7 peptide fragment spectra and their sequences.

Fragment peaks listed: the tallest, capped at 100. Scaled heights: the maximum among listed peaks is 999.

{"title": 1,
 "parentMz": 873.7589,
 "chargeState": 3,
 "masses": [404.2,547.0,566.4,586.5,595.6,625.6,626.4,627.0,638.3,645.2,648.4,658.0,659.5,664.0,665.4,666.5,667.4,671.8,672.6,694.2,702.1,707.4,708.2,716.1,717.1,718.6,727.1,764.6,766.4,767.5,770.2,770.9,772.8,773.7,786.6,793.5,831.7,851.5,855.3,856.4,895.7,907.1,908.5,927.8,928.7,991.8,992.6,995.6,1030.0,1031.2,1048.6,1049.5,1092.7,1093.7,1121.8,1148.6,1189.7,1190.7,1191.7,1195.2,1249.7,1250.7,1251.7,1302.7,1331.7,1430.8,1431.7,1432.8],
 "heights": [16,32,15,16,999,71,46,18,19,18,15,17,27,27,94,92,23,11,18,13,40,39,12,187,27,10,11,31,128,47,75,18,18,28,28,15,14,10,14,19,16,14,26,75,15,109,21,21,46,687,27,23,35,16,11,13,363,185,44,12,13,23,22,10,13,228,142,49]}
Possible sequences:
1. KYSC[Carbamidomethyl]QVPANPDAVPPSGGSTQVFGR [90%]
Backbone bonds with an ion: 9 of 24 | From protein: Kazal-like domain-containing protein (CHLRE_14g632450v5, A0A2K3CYT0) | Location: 1000-1024 | Taxon: Chlamydomonas reinhardtii | Neutral mass: 2618.255 Da
Peaks accounted for: 595.6 -> y12 2+, 1189.7 -> y12, 1430.8 -> b13, 716.1 -> b13 2+, 1190.7 -> y12 13C, 1431.7 -> b13 13C, 766.4 -> b6, 927.8 -> y19 2+, 767.5 -> b6 13C, 707.4 -> y6, 1092.7 -> y11, 547.0 -> y11 2+, 764.6 -> b14 2+, 786.6 -> y16 2+, 1048.6 -> b9, 908.5 -> y9, 667.4 -> b5, 995.6 -> y10, 1093.7 -> y11 13C, 1331.7 -> b12

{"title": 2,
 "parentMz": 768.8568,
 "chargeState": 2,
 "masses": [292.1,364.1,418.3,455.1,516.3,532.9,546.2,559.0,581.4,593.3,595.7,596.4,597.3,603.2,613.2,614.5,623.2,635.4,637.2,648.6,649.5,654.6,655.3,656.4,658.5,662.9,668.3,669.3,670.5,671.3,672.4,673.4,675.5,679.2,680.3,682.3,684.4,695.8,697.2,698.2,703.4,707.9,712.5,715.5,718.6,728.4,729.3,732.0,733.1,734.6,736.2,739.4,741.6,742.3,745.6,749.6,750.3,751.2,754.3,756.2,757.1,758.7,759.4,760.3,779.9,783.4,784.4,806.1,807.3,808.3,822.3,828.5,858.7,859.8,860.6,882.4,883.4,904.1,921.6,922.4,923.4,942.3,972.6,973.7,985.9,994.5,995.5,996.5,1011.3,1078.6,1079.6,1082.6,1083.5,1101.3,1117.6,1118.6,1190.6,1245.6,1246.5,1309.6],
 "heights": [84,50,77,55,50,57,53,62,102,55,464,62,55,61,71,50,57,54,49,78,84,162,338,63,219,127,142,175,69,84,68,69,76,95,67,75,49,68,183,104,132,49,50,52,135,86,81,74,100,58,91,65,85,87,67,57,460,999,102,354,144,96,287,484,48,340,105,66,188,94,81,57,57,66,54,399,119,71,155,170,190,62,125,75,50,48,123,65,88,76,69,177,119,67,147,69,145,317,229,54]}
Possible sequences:
1. MC[Carbamidomethyl]YSLVDSYGLTK [99%]
Backbone bonds with an ion: 9 of 12 | From protein: histone deacetylase (CHLRE_09g387393v5, A0A2K3DDU4) | Location: 34-46 | Taxon: Chlamydomonas reinhardtii | Neutral mass: 1535.699 Da
Peaks accounted for: 760.3 -> precursor-H2O 2+, 882.4 -> y8, 783.4 -> y7, 655.3 -> b5, 1245.6 -> y11, 1246.5 -> y11 13C, 1082.6 -> y10, 668.3 -> y6, 703.4 -> y12 2+, 995.5 -> y9, 1083.5 -> y10 13C, 883.4 -> y8 13C, 784.4 -> y7 13C, 581.4 -> y5, 754.3 -> b6, 292.1 -> b2, 418.3 -> y4, 1101.3 -> b9-H2O, 996.5 -> y9 13C, 656.4 -> b5 13C, 455.1 -> b3, 637.2 -> b5-H2O

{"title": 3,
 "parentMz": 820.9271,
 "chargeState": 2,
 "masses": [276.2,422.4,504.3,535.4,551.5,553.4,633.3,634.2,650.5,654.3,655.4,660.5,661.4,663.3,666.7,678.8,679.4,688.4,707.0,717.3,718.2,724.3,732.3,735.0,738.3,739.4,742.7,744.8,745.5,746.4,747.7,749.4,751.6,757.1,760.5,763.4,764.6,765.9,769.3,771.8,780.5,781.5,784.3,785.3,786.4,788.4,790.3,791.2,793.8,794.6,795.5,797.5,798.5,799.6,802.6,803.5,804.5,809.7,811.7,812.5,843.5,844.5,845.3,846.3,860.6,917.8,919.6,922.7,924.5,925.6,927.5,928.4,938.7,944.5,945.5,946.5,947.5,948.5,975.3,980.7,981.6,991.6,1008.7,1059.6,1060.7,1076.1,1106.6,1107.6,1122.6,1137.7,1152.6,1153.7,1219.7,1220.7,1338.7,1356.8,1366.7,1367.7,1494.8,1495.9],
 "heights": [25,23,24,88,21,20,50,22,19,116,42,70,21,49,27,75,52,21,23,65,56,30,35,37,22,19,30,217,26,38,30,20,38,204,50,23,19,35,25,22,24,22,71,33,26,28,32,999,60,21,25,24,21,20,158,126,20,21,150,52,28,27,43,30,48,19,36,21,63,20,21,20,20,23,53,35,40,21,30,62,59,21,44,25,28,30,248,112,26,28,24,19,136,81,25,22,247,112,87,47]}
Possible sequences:
1. ARFEELNMDLFKK [99%]
Backbone bonds with an ion: 9 of 12 | Neutral mass: 1639.840 Da
Peaks accounted for: 1106.6 -> b9, 1366.7 -> b11, 811.7 -> precursor-H2O 2+, 1219.7 -> b10, 1367.7 -> b11 13C, 1107.6 -> b9 13C, 535.4 -> y4, 1494.8 -> b12, 1220.7 -> b10 13C, 633.3 -> b5, 860.6 -> b7, 1495.9 -> b12 13C, 1008.7 -> y8, 746.4 -> b6, 1137.7 -> y9, 843.5 -> b7-NH3, 1338.7 -> a11, 504.3 -> b4, 422.4 -> y3, 763.4 -> y6-H2O, 634.2 -> b5 13C, 650.5 -> y5

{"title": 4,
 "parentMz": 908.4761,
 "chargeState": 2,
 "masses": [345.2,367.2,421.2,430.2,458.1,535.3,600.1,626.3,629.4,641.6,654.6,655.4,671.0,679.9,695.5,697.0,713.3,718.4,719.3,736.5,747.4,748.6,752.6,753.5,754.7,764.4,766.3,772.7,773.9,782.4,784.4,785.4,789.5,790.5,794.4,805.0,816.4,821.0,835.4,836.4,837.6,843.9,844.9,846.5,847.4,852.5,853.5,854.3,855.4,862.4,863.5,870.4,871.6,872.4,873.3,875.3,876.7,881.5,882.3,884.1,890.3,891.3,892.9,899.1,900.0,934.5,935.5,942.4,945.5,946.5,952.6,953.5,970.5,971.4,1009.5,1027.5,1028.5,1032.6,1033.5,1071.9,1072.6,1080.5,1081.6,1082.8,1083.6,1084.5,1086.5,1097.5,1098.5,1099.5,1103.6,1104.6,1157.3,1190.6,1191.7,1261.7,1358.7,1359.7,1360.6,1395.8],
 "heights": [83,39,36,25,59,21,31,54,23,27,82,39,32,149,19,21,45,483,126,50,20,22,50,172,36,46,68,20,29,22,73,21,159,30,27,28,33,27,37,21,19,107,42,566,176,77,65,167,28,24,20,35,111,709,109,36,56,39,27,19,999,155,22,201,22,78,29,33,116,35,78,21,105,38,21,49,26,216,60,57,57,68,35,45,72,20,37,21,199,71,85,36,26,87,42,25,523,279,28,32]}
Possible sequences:
1. LAC[Carbamidomethyl]LPASASVGAPTVM[Oxidation]VR [99%]
Backbone bonds with an ion: 11 of 17 | From protein: 4-alpha-glucanotransferase (CHLRE_02g095126v5, A0A2K3E1T5) | Location: 245-262 | Taxon: Chlamydomonas reinhardtii | Neutral mass: 1814.938 Da
Peaks accounted for: 846.5 -> y8, 1358.7 -> y14, 718.4 -> y6, 1359.7 -> y14 13C, 1032.6 -> y10, 1098.5 -> b12, 847.4 -> y8 13C, 789.5 -> y7, 679.9 -> y14 2+, 719.3 -> y6 13C, 945.5 -> y9, 871.6 -> b9, 970.5 -> b10, 1190.6 -> y12, 1103.6 -> y11, 345.2 -> b3, 952.6 -> b10-H2O, 784.4 -> b8, 1099.5 -> b12 13C, 1080.5 -> b12-H2O, 766.3 -> b8-H2O, 1033.5 -> y10 13C, 626.3 -> b6, 1027.5 -> b11, 713.3 -> b7, 1191.7 -> y12 13C, 971.4 -> b10 13C, 421.2 -> y3, 1104.6 -> y11 13C, 946.5 -> y9 13C, 1081.6 -> b12-H2O 13C, 1395.8 -> b15, 790.5 -> y7 13C, 1028.5 -> b11 13C, 430.2 -> a4, 1261.7 -> y13, 785.4 -> b8 13C, 1009.5 -> b11-H2O, 953.5 -> b10-H2O 13C

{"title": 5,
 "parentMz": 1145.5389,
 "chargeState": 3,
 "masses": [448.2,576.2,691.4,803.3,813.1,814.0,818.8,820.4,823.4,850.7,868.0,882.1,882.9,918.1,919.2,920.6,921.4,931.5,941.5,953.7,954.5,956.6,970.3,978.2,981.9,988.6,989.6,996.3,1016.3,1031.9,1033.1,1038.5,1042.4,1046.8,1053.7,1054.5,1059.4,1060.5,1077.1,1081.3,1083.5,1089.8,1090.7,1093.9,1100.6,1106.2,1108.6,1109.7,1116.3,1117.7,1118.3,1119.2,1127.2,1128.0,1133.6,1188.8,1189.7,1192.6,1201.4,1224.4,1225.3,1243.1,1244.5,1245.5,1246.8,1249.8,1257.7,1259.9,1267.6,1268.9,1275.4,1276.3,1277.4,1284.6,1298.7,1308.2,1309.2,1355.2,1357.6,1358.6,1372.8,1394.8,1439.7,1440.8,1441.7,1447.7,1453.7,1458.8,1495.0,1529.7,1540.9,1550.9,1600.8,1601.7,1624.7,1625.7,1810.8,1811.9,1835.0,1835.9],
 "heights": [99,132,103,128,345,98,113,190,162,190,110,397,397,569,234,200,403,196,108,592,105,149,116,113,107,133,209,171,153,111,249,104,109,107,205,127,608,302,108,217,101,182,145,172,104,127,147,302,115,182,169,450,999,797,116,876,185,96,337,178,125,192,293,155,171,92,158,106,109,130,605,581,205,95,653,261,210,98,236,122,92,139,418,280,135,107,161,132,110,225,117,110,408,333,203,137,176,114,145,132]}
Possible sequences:
1. EGVAYGNEPAAPTGGSAAPLPAVLYC[Carbamidomethyl]TEDGALC[Carbamidomethyl]R [90%]
Backbone bonds with an ion: 13 of 33 | From protein: Uncharacterized protein (CHLRE_02g090600v5, A0A2K3E172) | Location: 388-421 | Taxon: Chlamydomonas reinhardtii | Neutral mass: 3433.595 Da
Peaks accounted for: 1188.8 -> y23 2+, 1059.4 -> b11, 953.7 -> y17 2+, 918.1 -> y16 2+, 1600.8 -> b18, 921.4 -> y8, 813.1 -> y14 2+, 1601.7 -> b18 13C, 1060.5 -> b11 13C, 1244.5 -> y10, 1308.2 -> y26 2+ or b27 2+, 1357.6 -> y11, 1529.7 -> b17, 1624.7 -> y14, 820.4 -> y7 or b8, 1089.8 -> y21 2+, 1224.4 -> y24 2+, 1810.8 -> b20, 1257.7 -> b13 or b26 2+, 1245.5 -> y10 13C, 1835.0 -> y16, 1625.7 -> y14 13C, 576.2 -> y5, 1835.9 -> y16 13C, 803.3 -> b8-NH3 or y7-NH3, 1358.6 -> y11 13C, 1811.9 -> b20 13C, 1550.9 -> b32 2+, 1042.4 -> b11-NH3, 1259.9 -> y25 2+, 691.4 -> y6 or b7, 448.2 -> y3, 1372.8 -> y27 2+ or b28 2+

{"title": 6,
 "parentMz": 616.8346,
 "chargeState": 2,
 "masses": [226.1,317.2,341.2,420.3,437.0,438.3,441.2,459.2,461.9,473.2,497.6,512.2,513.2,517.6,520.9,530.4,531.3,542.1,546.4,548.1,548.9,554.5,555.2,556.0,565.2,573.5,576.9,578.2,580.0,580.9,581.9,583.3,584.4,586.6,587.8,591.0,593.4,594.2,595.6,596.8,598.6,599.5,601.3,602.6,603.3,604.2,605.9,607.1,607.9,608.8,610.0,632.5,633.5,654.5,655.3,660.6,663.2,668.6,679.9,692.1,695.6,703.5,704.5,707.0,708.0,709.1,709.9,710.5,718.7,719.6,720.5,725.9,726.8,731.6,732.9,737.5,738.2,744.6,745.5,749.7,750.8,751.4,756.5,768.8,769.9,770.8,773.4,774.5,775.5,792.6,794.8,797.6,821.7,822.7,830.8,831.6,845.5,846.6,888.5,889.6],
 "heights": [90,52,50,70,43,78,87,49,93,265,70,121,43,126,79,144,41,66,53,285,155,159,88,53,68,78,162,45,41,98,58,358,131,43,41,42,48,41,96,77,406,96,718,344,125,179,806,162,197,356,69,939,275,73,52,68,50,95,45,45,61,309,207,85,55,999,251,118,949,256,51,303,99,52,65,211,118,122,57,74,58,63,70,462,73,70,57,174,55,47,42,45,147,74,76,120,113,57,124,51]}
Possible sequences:
1. GTSAAAAAPPPPPK [99%]
Backbone bonds with an ion: 7 of 13 | From protein: CBM20 domain-containing protein (CHLRE_02g091750v5, A0A2K3E1A7) | Location: 184-197 | Taxon: Chlamydomonas reinhardtii | Neutral mass: 1231.655 Da
Peaks accounted for: 632.5 -> y6, 601.3 -> b8, 583.3 -> b8-H2O, 703.5 -> y7, 633.5 -> y6 13C, 607.9 -> precursor-H2O 2+, 774.5 -> y8, 530.4 -> b7, 584.4 -> b8-H2O 13C, 512.2 -> b7-H2O, 845.5 -> y9, 226.1 -> y2-H2O, 441.2 -> b6-H2O, 438.3 -> y4, 846.6 -> y9 13C, 775.5 -> y8 13C, 317.2 -> b4, 341.2 -> y3, 459.2 -> b6, 513.2 -> b7-H2O 13C, 531.3 -> b7 13C

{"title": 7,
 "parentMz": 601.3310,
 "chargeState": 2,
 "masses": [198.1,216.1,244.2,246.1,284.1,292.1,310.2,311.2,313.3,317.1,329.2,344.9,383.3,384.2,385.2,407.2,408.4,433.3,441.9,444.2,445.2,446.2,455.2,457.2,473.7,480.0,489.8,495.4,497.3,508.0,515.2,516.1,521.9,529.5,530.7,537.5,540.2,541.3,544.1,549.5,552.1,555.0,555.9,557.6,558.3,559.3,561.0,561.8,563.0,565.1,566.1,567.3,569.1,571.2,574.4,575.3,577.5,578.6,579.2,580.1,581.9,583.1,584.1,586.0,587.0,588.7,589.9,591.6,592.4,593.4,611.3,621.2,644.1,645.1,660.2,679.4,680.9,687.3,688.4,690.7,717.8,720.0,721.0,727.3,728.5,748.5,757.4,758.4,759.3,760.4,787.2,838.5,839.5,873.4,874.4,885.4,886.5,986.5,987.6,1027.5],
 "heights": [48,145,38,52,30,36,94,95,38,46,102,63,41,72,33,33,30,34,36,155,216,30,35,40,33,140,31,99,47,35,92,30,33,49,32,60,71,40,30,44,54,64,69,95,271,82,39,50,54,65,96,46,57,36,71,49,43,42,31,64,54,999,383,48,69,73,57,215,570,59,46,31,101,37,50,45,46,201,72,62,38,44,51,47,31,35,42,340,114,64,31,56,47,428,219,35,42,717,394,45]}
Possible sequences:
1. SKLDAELQAAR [99%]
Backbone bonds with an ion: 9 of 10 | From protein: NUA/TPR/MLP1-2-like domain-containing protein (CHLRE_11g468356v5, A0A2K3D847) | Location: 1556-1566 | Taxon: Chlamydomonas reinhardtii | Neutral mass: 1200.647 Da
Peaks accounted for: 986.5 -> y9, 592.4 -> precursor-H2O 2+, 873.4 -> y8, 987.6 -> y9 13C, 758.4 -> y7, 558.3 -> y5, 874.4 -> y8 13C, 445.2 -> y4, 687.3 -> y6, 444.2 -> b4, 216.1 -> b2, 759.3 -> y7 13C, 329.2 -> b3, 311.2 -> b3-H2O, 515.2 -> b5, 559.3 -> y5 13C, 688.4 -> y6 13C, 246.1 -> y2, 198.1 -> b2-H2O, 497.3 -> b5-H2O, 317.1 -> y3, 1027.5 -> b10, 757.4 -> b7, 885.4 -> b8, 446.2 -> y4 13C, 516.1 -> b5 13C

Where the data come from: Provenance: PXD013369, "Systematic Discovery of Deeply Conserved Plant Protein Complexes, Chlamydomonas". The sample derives from Chlamydomonas reinhardtii. Co-fractionation mass spectrometry (CF-MS) of Chlamydomonas reinhardtii native protein extracts, used to find conserved plant protein complexes. Whole-organism extract of strain UTEX 90 was separated by size exclusion and by ion exchange chromatography. An attempted nuclear extract of the cell-wall-less strain UTEX 2337 was separated by size exclusion. Each fraction was analysed by LC-MS/MS. The digest was prepared with trypsin. Fragments were measured at unit resolution, so match them within 0.5 m/z.